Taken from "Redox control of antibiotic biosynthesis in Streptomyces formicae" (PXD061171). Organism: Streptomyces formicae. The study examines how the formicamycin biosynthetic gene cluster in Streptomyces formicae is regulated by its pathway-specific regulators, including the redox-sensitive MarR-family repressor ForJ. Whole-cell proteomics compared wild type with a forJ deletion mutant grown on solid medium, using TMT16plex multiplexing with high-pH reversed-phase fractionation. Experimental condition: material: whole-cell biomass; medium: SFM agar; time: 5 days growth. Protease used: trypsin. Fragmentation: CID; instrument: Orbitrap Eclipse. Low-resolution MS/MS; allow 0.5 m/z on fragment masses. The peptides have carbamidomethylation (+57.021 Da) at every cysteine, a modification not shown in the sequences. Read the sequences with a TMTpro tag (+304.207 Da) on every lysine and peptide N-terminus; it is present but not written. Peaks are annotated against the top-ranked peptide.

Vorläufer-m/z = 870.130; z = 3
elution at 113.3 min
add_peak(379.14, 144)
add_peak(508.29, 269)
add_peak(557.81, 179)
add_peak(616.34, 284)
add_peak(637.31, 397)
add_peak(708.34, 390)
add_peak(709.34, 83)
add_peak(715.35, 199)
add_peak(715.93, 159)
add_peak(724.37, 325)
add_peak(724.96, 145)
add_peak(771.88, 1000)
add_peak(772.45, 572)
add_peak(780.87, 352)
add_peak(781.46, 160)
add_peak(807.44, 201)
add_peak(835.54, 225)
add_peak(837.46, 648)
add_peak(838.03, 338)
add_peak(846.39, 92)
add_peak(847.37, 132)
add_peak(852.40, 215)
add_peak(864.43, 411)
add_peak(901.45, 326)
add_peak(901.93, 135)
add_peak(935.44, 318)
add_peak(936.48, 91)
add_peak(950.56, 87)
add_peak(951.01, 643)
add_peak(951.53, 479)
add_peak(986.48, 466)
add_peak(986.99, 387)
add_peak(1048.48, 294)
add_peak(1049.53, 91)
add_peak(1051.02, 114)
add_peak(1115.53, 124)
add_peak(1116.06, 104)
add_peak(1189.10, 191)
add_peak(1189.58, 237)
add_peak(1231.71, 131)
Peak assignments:
y(3): 379.14
y(4): 508.29
b(10)^2+: 616.34
y(5): 637.31
y(6): 708.34
y(6) isotope: 709.34
b(12)-H2O^2+: 715.35
b(12)^2+: 724.37
b(13)-H2O^2+: 771.88
b(13)^2+: 780.87
y(7): 807.44
b(14)^2+: 837.46
y(8)-H2O: 846.39
y(8)-NH3: 847.37
y(8): 864.43
b(16)^2+: 901.45
y(9): 935.44
y(9) isotope: 936.48
b(17)^2+: 951.01
b(18)^2+: 986.48
y(10): 1048.48
y(10) isotope: 1049.53
b(19)^2+: 1051.02
b(20)^2+: 1115.53
b(21)^2+: 1189.58
b(10): 1231.71
Proposed peptide: VAAVADETAVDTLIAGVAEEFGR
Match confidence: very likely
Mods: only the fixed ones; Chemical formula: C108[13C]7H187N27[15N]2O39; Calculated monoisotopic mass: 2607.3717 Da; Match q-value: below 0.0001; Source protein: 3-oxoacyl-[acyl-carrier protein] reductase (KY5_7981c, A0A291QMR7); Residues: 62-84; Organism: Streptomyces formicae; Order not fixed by the main ion series: V1-V10, D11-T12, G22-R23